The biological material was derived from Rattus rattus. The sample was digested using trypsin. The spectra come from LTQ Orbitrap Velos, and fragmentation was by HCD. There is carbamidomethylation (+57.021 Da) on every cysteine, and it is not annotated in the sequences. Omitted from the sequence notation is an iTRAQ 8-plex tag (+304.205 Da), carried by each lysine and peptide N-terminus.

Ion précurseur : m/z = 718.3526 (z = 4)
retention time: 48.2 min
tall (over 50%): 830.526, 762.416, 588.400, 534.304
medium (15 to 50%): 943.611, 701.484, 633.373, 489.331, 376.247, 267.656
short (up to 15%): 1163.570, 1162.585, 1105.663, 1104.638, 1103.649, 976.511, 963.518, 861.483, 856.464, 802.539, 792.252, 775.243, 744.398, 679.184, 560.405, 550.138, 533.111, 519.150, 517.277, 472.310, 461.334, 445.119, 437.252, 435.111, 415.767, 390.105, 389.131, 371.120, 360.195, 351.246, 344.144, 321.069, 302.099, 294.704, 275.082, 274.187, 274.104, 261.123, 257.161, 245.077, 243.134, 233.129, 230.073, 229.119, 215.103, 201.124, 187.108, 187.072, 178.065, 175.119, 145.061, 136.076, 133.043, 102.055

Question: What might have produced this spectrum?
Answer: ALVLELCCNDESGEDVEVPYVR 0.99

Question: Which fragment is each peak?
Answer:
* 534.304 = y4+
* 588.400 = b3+
* 830.526 = b5+
* 762.416 = y6+
* 489.331 = b2+
* 701.484 = b4+
* 633.373 = y5+
* 943.611 = b6+
* 376.247 = b1+
* 267.656 = y4++
* 102.055 = imm E
* 175.119 = y1+
* 133.043 = imm C(cam)
* 976.511 = y8+
* 861.483 = y7+
* 243.134 = LE internal
* 389.131 = DESG internal
* 517.277 = y4-NH3+
* 187.108 = DV-CO internal
* 302.099 = GED internal
* 229.119 = VE internal
* 437.252 = y3+
* 390.105 = CND internal
* 550.138 = CCND internal
* 1104.638 = b7+ iso1
* 1103.649 = b7+
* 187.072 = GE internal
* 560.405 = a3+
* 136.076 = imm Y
* 245.077 = DE internal
* 274.104 = ESG internal
* 261.123 = PY internal
* 461.334 = a2+
* 744.398 = y6-H2O+
* 344.144 = EDV internal
* 321.069 = CC internal
* 1162.585 = y10+
* 201.124 = VE-CO internal
* 215.103 = DV internal
* 802.539 = a5+
* 519.150 = CNDE internal
* 360.195 = VPY internal
* 275.082 = CN internal
* 435.111 = CCN internal
* 233.129 = PY-CO internal
* 274.187 = y2+
* 230.073 = ND internal
* 145.061 = SG internal
* 1163.570 = y10+ iso1
* 257.161 = y2-NH3+

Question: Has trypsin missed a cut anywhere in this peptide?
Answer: None were missed.